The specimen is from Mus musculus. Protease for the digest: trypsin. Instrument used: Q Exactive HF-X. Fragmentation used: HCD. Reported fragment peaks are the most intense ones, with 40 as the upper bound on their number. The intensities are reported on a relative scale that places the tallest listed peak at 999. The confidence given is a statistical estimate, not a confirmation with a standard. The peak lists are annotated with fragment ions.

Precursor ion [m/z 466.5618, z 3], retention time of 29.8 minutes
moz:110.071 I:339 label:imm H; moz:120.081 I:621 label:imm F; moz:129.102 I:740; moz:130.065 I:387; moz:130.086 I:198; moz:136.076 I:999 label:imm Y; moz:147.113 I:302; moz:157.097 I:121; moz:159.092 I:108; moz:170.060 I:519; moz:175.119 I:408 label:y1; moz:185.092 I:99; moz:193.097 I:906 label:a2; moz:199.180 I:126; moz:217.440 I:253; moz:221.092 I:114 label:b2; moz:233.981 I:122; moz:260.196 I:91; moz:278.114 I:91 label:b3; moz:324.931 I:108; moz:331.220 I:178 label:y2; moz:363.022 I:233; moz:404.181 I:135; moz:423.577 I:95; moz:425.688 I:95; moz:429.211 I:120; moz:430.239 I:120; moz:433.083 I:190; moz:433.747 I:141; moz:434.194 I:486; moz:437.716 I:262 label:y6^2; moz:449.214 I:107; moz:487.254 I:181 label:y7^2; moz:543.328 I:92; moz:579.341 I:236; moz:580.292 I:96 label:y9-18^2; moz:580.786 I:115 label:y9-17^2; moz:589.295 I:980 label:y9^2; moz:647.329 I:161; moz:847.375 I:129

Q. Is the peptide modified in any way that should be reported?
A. The answer is no.

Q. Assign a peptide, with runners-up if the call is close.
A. GYGFVHYQDRR
How sure: high